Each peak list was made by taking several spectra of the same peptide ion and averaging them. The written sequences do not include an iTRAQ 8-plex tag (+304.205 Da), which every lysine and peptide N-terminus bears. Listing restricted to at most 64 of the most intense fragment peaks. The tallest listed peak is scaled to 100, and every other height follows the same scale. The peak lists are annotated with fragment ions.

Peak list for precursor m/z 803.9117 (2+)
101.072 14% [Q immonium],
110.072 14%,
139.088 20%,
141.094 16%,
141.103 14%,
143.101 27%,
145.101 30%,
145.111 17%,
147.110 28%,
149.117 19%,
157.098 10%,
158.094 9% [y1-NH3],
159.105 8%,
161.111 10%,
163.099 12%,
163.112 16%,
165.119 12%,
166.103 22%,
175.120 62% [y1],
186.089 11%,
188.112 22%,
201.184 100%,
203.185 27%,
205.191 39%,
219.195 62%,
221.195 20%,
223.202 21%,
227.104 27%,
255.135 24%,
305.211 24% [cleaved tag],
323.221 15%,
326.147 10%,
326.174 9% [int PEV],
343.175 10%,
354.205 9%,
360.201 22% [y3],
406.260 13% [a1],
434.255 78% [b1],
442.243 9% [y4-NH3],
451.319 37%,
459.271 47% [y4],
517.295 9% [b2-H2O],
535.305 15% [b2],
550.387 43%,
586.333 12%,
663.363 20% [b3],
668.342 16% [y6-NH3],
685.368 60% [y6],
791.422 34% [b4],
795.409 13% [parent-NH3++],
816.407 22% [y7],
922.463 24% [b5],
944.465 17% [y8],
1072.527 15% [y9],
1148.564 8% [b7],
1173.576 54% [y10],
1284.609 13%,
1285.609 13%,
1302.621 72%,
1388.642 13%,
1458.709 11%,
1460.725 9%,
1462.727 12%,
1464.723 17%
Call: ETQQMPEVGQR
Certainty: 0.99
PTMs: only the fixed ones
Chemical formula: C59[13C]7H111N20[15N]O23S
Explained intensity: 39%
From protein: Cytochrome c-type biogenesis protein CcmE (ccmE, P69490)
Location: 49-59
Species: Escherichia coli
Stretches of unproven order: P6-E7, G9-Q10

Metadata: This sample is of Escherichia coli origin. Fragmentation method: HCD.